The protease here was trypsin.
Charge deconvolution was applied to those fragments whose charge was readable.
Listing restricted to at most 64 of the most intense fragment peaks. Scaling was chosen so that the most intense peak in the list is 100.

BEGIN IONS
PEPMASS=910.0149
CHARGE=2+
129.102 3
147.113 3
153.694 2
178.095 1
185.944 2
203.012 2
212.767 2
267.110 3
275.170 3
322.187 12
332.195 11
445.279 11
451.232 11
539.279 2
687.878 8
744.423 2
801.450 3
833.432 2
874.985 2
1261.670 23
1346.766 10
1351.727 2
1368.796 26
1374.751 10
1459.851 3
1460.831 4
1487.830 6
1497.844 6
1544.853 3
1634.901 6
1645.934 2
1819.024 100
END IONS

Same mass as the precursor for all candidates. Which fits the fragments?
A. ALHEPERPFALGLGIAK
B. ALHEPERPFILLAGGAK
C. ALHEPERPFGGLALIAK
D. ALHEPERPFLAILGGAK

Choose D, ALHEPERPFLAILGGAK. Number of matched b and y ions: 11 for A, 15 for B, 10 for C and 18 for D.

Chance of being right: 0.99
Ions assigned: 129.102 [y1-H2O] | 147.113 [y1] | 267.110 [internal HE] | 275.170 [y3] | 322.187 [b3] | 332.195 [y4] | 445.279 [y5] | 451.232 [b4] | 539.279 [b9²⁺] | 687.878 [b12²⁺] | 744.423 [b13²⁺] | 801.450 [b15²⁺] | 833.432 [b7] | 1261.670 [b11] | 1346.766 [a12] | 1368.796 [y13] | 1374.751 [b12] | 1459.851 [a13] | 1487.830 [b13] | 1497.844 [y14] | 1544.853 [b14] | 1634.901 [y15] | 1819.024 [precursor]